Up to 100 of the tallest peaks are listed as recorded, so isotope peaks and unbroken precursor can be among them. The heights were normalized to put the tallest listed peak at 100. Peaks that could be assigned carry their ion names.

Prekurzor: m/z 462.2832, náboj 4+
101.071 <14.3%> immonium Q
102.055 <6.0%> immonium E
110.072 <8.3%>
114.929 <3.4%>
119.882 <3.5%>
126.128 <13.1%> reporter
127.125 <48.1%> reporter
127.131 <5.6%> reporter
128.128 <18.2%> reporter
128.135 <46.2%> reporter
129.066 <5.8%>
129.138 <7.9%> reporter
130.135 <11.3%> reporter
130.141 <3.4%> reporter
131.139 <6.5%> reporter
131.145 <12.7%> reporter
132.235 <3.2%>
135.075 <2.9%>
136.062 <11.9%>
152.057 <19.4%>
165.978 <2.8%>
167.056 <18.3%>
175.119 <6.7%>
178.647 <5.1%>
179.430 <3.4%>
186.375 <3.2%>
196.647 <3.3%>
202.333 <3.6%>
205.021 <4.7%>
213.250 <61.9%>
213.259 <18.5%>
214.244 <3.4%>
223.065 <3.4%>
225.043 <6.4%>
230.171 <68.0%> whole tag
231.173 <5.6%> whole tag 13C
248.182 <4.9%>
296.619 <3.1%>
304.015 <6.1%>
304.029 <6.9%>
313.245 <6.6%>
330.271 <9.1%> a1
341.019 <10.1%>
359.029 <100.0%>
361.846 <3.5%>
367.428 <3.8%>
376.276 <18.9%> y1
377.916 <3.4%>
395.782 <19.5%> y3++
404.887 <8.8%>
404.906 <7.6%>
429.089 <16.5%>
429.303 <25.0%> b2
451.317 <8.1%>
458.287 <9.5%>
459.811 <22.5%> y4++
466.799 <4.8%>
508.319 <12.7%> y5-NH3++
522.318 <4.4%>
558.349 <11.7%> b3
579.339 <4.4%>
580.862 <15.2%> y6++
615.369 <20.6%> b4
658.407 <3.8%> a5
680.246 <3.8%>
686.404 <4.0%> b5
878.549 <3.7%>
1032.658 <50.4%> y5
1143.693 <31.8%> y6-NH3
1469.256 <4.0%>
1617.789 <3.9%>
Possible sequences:
  K[+229.1629]AEGAQNQGK[+229.1629]K[+229.1629], probability 98%
Molecular formula: C71[13C]12H143N20[15N]3O23
Theoretical neutral mass: 1845.1041 Da
From protein: Ribosome-binding protein 1 (RRBP1, Q9P2E9)
Protein's organism: Homo sapiens
Precursor neutral mass: 1845.104 Da

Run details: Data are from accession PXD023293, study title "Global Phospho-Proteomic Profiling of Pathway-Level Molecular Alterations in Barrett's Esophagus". The sample analysed here came from Homo sapiens. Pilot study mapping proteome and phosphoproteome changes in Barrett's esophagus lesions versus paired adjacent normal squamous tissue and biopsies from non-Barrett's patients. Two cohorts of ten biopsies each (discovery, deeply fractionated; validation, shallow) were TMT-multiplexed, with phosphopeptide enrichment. The sample: material: esophageal biopsy; multiplexed: Barrett's esophagus, paired adjacent normal and non-Barrett's control biopsies. Protein cleavage by trypsin. Instrument for these spectra: Q Exactive HF-X. Fragment m/z values are singly charged equivalents where a charge could be assigned, and as recorded otherwise.